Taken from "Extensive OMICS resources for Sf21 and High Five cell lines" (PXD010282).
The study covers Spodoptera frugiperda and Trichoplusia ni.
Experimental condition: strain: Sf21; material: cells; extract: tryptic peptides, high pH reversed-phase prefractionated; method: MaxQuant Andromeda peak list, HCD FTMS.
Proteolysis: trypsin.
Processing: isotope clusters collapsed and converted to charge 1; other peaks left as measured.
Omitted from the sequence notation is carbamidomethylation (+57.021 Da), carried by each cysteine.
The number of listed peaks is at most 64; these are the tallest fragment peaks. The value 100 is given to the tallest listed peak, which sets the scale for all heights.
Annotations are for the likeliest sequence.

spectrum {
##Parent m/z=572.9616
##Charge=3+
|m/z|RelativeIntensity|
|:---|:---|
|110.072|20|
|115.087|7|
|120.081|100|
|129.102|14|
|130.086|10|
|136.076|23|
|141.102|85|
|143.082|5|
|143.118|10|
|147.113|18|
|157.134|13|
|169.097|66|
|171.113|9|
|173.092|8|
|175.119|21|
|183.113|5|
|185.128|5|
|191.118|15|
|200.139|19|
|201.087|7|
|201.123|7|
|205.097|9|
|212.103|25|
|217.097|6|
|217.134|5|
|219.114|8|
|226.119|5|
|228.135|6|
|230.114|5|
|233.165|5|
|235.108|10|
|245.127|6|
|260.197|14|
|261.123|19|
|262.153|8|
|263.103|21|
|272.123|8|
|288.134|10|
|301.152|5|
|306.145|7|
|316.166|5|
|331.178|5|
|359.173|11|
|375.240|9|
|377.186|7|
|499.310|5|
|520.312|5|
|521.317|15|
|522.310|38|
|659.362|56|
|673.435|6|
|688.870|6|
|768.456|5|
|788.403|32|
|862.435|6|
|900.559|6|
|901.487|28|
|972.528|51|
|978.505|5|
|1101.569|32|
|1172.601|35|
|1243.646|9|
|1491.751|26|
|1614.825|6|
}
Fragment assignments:
175.12 → y1
262.15 → y2
375.24 → y3
522.31 → y4
659.36 → y5
788.40 → y6
901.49 → y7
972.53 → y8
1101.57 → y9
1172.60 → y10
1243.65 → y11
169.10 → b2
316.17 → b3
245.13 → y2-NH3
141.10 → a2
115.09 → int(AA-CO)
143.08 → int(AA)
157.13 → int(AL-CO)
173.09 → int(TA)
183.11 → int(LS-H2O)
185.13 → int(AL)
191.12 → int(AF-CO)
201.09 → int(AE)
201.12 → int(LS)
205.10 → int(FG)
212.10 → int(GTA-H2O)
219.11 → int(AF)
230.11 → int(GTA)
272.12 → int(AAE)
288.13 → int(FGT-H2O)
301.15 → int(GTAA)
306.15 → int(FGT)
110.07 → imm H
120.08 → imm F
Proposed peptide: PAFGTAAEALEHFLSR
Probability correct: 0.99
Modified residues: none; Theoretical neutral mass: 1715.8631 Da; Precursor error: -0.1 ppm; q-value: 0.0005; Measured neutral mass: 1715.863 Da; Residues the ladder does not order: P1-A2, G4-T5